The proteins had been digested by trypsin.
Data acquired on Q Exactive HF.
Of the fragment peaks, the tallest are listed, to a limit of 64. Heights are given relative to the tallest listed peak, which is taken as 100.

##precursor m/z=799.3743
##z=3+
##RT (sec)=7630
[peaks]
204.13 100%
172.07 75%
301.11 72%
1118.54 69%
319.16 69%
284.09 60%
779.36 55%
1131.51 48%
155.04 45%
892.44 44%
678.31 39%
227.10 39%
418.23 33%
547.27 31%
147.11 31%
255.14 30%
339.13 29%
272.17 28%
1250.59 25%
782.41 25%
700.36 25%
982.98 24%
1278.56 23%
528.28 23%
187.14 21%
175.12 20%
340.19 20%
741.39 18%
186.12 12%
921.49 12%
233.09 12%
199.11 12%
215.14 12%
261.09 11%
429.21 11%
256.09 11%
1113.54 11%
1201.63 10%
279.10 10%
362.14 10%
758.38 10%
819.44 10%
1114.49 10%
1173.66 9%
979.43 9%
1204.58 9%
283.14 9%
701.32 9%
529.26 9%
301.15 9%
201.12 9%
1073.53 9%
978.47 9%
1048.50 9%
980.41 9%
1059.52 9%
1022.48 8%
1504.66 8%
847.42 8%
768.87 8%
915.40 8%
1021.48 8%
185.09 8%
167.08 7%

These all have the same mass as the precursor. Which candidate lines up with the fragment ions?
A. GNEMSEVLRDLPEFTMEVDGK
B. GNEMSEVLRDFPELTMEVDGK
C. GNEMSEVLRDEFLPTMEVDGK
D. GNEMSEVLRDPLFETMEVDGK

B

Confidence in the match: 99%
Ion assignments:
* 147.11 = y(1)
* 155.04 = b(2)-NH3
* 172.07 = b(2)
* 186.12 = y(2)-H2O
* 187.14 = LT-CO internal
* 199.11 = PE-CO internal
* 204.13 = y(2)
* 215.14 = LT internal
* 227.10 = PE internal
* 233.09 = TM internal
* 261.09 = EM internal
* 284.09 = b(3)-NH3
* 301.11 = b(3)
* 301.15 = y(3)-H2O
* 319.16 = y(3)
* 340.19 = PEL internal
* 362.14 = TME internal
* 418.23 = y(4)
* 529.26 = y(5)-H2O
* 547.27 = y(5)
* 678.31 = y(6)
* 768.87 = y(13)++
* 779.36 = y(7)
* 892.44 = y(8)
* 982.98 = y(17)++
* 1021.48 = y(9)
* 1022.48 = y(9) M+1
* 1048.50 = y(18)++
* 1114.49 = b(10)-NH3
* 1118.54 = y(10)
* 1131.51 = b(10)
* 1504.66 = b(13)